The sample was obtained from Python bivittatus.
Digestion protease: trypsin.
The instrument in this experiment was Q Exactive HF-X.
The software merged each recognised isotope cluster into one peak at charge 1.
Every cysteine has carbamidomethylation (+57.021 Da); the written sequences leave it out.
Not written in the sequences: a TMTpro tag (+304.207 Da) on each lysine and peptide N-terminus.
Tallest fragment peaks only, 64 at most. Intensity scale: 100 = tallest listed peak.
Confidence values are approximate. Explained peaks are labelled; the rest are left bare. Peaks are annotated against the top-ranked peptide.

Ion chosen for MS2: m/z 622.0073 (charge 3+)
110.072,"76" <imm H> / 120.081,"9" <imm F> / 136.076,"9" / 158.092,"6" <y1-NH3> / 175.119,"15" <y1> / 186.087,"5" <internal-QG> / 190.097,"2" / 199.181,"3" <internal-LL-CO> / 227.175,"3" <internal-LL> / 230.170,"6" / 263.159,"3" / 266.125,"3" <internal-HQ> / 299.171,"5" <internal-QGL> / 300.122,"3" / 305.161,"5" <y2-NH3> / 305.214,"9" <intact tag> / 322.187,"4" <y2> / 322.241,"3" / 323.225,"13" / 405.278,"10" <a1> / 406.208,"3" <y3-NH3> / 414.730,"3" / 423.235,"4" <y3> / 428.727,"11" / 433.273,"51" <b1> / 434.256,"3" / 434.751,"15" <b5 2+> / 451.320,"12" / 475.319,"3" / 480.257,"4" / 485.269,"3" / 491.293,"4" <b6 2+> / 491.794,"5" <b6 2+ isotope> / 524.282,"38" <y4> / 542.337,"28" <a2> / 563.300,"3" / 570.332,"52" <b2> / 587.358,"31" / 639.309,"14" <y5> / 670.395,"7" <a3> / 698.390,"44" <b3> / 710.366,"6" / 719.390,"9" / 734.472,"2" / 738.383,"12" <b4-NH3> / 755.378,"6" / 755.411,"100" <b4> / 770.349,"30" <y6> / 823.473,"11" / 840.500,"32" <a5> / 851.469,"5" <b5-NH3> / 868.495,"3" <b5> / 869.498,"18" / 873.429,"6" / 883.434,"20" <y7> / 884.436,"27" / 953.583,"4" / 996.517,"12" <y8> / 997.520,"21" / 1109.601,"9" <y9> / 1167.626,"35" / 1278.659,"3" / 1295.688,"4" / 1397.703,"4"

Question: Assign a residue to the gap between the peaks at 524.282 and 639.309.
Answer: With a residue mass of 115.027, aspartate (D) matches the gap of 115.027.

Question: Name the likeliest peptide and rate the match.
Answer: QHQGLLLMDTTFR, 0.99

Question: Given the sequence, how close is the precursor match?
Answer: A theoretical m/z of 622.0072 puts the error at +0.2 ppm.

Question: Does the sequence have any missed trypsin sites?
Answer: No missed sites.

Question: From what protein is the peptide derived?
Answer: Pyruvate carboxylase (PC, A0A9F5MVU1), residues 559 to 571.

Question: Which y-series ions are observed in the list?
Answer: y1, y2, y3, y4, y5, y6, y7, y8 and y9.